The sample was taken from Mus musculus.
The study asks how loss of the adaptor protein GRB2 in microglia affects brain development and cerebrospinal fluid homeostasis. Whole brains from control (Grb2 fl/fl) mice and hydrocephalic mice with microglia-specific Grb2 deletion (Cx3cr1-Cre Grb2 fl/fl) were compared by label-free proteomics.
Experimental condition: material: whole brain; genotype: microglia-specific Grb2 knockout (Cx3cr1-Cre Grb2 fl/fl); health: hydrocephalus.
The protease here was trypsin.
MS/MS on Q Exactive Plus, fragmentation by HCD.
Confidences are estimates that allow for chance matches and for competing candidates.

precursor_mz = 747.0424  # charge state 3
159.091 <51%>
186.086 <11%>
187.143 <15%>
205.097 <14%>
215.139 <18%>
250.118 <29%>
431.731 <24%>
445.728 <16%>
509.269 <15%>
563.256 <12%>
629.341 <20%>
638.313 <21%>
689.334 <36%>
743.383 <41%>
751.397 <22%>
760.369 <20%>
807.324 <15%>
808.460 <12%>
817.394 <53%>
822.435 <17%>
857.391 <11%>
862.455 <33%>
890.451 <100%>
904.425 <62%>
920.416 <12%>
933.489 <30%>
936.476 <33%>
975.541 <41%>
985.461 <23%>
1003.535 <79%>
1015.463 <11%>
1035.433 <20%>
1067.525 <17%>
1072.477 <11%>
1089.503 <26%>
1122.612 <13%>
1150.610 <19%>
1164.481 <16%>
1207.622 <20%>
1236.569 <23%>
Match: LFRPDNFIFGQSGAGNNWAK
Confidence: 99%
Formula: C103H147N29O28 | Monoisotopic mass: 2238.0970 Da | Precursor error: +3.7 ppm | Matched intensity: 66% | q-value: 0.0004 | Cleavage: one end was not made by the enzyme
Peak identities:
159.091	imm W
186.086	internal-GQ
205.097	internal-FG
445.728	b7++
629.341	b5
689.334	y6
743.383	b6
760.369	y7
817.394	y8
862.455	a7
890.451	b7
904.425	y9
975.541	a8
1003.535	b8
1015.463	y10-NH3
1072.477	y11-NH3
1089.503	y11
1122.612	a9
1150.610	b9
1207.622	b10
1236.569	y12